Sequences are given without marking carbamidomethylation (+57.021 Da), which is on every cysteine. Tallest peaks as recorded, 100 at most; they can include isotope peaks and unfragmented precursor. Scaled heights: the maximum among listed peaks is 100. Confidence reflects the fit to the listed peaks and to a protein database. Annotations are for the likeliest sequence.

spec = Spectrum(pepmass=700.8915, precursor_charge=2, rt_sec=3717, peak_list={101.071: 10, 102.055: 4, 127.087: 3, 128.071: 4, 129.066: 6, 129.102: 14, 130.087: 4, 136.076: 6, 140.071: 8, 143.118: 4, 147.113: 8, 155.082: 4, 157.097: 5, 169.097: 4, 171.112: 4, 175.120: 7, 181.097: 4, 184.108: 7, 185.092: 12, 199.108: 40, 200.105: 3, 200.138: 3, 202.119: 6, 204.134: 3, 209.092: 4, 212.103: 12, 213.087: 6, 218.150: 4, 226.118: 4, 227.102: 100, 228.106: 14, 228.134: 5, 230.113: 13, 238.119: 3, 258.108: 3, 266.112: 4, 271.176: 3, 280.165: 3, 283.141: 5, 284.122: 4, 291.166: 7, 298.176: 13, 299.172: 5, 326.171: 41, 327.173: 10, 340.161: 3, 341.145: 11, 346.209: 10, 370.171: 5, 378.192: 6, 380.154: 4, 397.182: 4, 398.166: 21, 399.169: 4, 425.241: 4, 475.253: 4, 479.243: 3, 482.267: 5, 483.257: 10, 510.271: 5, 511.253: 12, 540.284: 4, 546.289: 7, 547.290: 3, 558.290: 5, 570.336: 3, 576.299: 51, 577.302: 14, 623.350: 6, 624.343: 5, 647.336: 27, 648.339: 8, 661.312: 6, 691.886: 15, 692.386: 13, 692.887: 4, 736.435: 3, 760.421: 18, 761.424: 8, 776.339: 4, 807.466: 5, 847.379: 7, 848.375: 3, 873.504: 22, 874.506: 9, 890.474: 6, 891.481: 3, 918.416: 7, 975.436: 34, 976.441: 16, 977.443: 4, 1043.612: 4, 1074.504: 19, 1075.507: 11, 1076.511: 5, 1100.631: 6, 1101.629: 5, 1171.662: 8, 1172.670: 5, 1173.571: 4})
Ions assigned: 101.071 is a1; 129.102 is y1-H2O; 130.087 is y1-NH3; 147.113 is y1; 202.119 is a2; 204.134 is y2; 212.103 is b2-H2O; 213.087 is b2-NH3; 228.134 is int GGI; 230.113 is b2; 283.141 is b3-H2O; 284.122 is b3-NH3; 291.166 is y3; 299.172 is int AGGI; 340.161 is b4-H2O; 341.145 is b4-NH3; 397.182 is b5-H2O; 398.166 is b5-NH3; 399.169 is b5-NH3 isotope; 479.243 is y5; 510.271 is b6-H2O; 511.253 is b6-NH3; 558.290 is y6-H2O; 576.299 is y6; 577.302 is y6 isotope; 623.350 is b7-H2O; 647.336 is y7; 648.339 is y7 isotope; 691.886 is prec-H2O++; 692.386 is prec-H2O++ isotope; 692.887 is prec-H2O++ 2nd isotope; 736.435 is b8-H2O; 760.421 is y8; 761.424 is y8 isotope; 807.466 is b9-H2O; 873.504 is y9; 874.506 is y9 isotope; 1043.612 is y11; 1100.631 is y12; 1101.629 is y12 isotope; 1171.662 is y13; 1172.670 is y13 isotope
Leading candidate: QTAGGILLAPTSSGK
Confidence in the match: 99%
Other contenders: -
Molecular formula: C60H105N17O21 | Calculated mass: 1399.7671 Da | Share of listed intensity explained: 43% | Cleavages seen: 11 of 14 | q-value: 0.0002 | From protein: Chloroplast chaperonin 10 (D9Q98_005957, A0A9D4TWK8) | Species: Chlorella vulgaris | Measured neutral mass: 1399.768 Da | Order not fixed by the main ion series: Q1-T2, G5-I6, T11-S12

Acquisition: Taxon: Chlorella vulgaris. Pellets bead-homogenised in TRIS/NaCl/TCEP buffer with CHAPS rinse; acetone precipitation, TCEP reduction, iodoacetamide alkylation, trypsin digestion, C18 stage-tip desalting; nano-LC reversed-phase C18 245 min gradient on Q Exactive, DDA Top10 HCD, label-free. The sample: material: whole cells; treatment: spark discharge; extract: pellet; time: directly processed. Proteolysis was carried out with trypsin. Acquisition: HCD on Q Exactive.